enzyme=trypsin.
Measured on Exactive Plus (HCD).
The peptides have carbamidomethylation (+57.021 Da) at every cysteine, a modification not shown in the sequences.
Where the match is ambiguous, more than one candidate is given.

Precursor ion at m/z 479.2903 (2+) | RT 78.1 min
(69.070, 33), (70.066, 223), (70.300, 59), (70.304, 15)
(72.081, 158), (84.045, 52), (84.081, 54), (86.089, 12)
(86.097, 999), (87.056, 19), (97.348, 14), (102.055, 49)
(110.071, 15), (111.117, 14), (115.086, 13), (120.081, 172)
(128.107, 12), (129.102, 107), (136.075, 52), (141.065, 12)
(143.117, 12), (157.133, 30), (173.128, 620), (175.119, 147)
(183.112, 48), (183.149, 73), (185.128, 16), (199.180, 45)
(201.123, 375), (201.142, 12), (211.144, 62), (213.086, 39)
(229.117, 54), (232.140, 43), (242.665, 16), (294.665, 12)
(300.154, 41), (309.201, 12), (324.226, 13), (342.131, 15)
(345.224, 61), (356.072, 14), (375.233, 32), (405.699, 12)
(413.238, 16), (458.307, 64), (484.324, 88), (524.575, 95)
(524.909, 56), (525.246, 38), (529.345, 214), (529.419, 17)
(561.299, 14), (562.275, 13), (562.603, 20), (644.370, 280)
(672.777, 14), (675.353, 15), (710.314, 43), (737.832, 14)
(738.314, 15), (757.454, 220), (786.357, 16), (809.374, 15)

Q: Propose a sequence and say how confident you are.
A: SLLDALLGR - 99%

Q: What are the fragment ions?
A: 86.097 -> imm L/I, 157.133 -> int AL-CO, 173.128 -> a2, 175.119 -> y1, 183.112 -> b2-H2O, 185.128 -> int AL, 201.123 -> b2, 229.117 -> int LD, 232.140 -> y2, 300.154 -> int LDA, 345.224 -> y3, 413.238 -> int LLDA, 458.307 -> y4, 529.345 -> y5, 644.370 -> y6, 757.454 -> y7

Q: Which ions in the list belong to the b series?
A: b2.

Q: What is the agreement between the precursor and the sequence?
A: Referenced to the computed m/z of 479.2900, the error is +0.6 ppm.

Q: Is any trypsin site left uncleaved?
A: Count: 0.

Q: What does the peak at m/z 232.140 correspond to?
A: The peak at m/z 232.140 comes from y2, that is, the last 2 residues (GR), charge 1+.